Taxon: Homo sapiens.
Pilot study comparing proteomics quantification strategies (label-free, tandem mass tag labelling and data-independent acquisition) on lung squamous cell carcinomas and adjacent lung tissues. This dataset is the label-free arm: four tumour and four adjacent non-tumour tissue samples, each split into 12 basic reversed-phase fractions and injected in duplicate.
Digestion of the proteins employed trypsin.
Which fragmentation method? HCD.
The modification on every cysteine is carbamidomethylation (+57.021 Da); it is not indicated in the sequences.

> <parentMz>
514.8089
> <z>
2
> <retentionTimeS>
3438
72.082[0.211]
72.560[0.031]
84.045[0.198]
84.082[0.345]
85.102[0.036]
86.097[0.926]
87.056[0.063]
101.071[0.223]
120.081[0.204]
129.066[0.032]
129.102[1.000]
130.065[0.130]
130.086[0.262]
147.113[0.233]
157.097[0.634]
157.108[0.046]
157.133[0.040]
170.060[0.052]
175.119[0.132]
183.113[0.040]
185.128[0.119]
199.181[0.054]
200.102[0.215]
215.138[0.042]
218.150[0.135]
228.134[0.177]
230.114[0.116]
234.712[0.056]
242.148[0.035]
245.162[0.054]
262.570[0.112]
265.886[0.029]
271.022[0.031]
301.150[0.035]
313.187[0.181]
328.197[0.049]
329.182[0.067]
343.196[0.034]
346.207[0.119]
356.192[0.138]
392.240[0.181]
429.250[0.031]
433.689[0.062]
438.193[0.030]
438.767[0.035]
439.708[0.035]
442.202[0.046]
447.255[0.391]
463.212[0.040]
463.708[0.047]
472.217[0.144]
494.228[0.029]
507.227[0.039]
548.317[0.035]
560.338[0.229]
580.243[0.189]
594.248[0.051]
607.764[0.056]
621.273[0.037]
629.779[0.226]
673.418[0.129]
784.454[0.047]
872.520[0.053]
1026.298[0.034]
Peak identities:
84.05  Q-NH3 immonium
84.08  K-NH3 immonium
86.10  L/I immonium
101.07  Q immonium
129.10  a1
130.09  y1-NH3
147.11  y1
157.10  b1
200.10  internal AQ
215.14  internal IT
218.15  y2
228.13  b2
230.11  internal TQ
242.15  internal QL
301.15  internal TQA
313.19  internal AQL
328.20  a3
329.18  y3-NH3
343.20  internal ITQ
346.21  y3
356.19  b3
392.24  y7-H2O++
429.25  y4-H2O
447.26  y4
560.34  y5
673.42  y6
784.45  y7-NH3
872.52  y8
Proposed sequence: (carb)-LAQLITQAK (confident)
Calculated monoisotopic mass: 1027.6026 Da
Precursor error: +0.6 ppm
Share of listed intensity explained: 70%
Taxon: Homo sapiens
Order not fixed by the main ion series: none